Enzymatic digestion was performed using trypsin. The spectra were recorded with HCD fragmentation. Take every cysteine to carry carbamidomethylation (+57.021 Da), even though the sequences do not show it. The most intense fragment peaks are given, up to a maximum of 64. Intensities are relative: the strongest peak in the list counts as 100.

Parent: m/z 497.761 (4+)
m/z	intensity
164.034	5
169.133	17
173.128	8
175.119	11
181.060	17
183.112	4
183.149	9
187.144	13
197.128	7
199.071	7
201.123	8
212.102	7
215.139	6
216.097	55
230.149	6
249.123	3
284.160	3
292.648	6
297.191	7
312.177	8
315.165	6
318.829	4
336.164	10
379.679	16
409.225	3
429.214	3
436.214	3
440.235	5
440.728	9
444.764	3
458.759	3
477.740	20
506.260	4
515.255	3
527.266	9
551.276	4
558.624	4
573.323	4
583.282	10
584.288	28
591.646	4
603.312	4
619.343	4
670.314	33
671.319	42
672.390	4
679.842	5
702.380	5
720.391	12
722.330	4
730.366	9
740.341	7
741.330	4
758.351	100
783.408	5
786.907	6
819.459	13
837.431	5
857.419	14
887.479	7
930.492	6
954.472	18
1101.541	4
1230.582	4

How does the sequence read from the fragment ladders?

Precursor m/z = 497.761, charge = 4+, neutral mass = 1987.015 Da.

y ladder, read from the C-terminal end, beginning with water plus a proton (19.018):
y1 175.119: +156.101 = R
y2 312.177: +137.058 = H
y3 440.235: +128.058 = Q
y4 527.266: +87.031 = S
y5 584.288: +57.022 = G
y6 671.319: +87.031 = S
y7 758.351: +87.032 = S
y8 857.419: +99.068 = V
y9 954.472: +97.053 = P
y10 1101.541: +147.069 = F
y11 1230.582: +129.041 = E
Step from the final y ion to the whole peptide (MH+): 757.44 = residues left unassigned

In the b series, reading runs from the N-terminus and begins at a proton (1.007):
b2 216.097: +215.090 = possibly N + T, or Q + S (order not shown)
b3 315.165: +99.068 = V
b ion 887.479: +572.314 = residues left unassigned

From b 315.165, y 1230.582 and the neutral mass: 443.28 = residues left unassigned

Combined: <215.090>V<443.28>EFPVSSGSQHR. These steps give only the mass of each gap.

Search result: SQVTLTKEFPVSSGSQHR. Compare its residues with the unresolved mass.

215.090 Da is SQ, whose residues add up to 215.091.
443.28 Da is TLTK, whose residues add up to 443.274.
Peptide mass: 1987.012 Da (calculated).

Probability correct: 0.99
Peak assignments: y1 175.119; y2 312.177; y3 440.235; y4 527.266; y5 584.288; y5^2 292.648; y6 671.319; y6^2 336.164; y7 758.351; y7^2 379.679; y8 857.419; y8^2 429.214; y9 954.472; y9^2 477.740; y9^3 318.829; y10 1101.541; y10^2 551.276; y11 1230.582; y12^2 679.842; y13^2 730.366; y14^2 786.907; y15^2 837.431; y15^3 558.624; y16^3 591.646; b2 216.097; b3 315.165; b8 887.479; y7-18 740.341; y7-17 741.330; b2-17 199.071; PV-28 internal 169.133; VT-28 internal 173.128; VT-18 internal 183.112; TL-28 internal 187.144; PV internal 197.128; VT internal 201.123; TL internal 215.139; TK internal 230.149; PVS internal 284.160; TKEF internal 506.260